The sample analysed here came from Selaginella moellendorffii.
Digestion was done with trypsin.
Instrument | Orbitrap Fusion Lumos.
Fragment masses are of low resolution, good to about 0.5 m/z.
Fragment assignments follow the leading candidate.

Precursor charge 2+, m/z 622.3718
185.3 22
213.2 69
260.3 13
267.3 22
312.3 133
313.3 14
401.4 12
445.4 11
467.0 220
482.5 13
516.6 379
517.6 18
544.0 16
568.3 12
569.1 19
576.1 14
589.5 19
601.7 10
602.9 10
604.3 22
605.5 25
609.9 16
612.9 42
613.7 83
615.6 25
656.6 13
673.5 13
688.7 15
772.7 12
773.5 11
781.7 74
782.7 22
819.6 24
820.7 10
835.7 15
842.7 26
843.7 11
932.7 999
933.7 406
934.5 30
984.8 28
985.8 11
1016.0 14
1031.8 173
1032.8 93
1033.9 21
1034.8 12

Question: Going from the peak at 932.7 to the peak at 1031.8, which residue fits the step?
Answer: The peaks are 99.1 apart, matching valine (V) with residue mass 99.1.

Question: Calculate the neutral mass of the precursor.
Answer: 1242.729 Da, the result of (m/z minus 1.00728) times 2.

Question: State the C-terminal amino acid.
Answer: Lysine, symbol K.

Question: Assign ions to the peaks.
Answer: y8 = 932.7, y8^2 = 467.0, y9 +V = 1031.8, y9^2 = 516.6, b2 +LV = 213.2, b3 +V = 312.3, b9 = 984.8, a2 = 185.3, p-H2O^2 = 613.7, y8 iso1 = 933.7, b9 iso1 = 985.8, y9 iso1 = 1032.8

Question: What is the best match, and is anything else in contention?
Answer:
1) LVVPFVDVDIK (confidence 95%)

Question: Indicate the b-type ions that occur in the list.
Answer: b2, b3 and b9.

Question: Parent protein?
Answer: Isocitrate dehydrogenase [NADP] (SELMODRAFT_129507, D8T0X0), residues 32 to 42; number of other genes with the same peptide: 1.

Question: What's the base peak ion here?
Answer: m/z 932.7 is assigned as y8, that is, the last 8 residues (PFVDVDIK), charge 1+.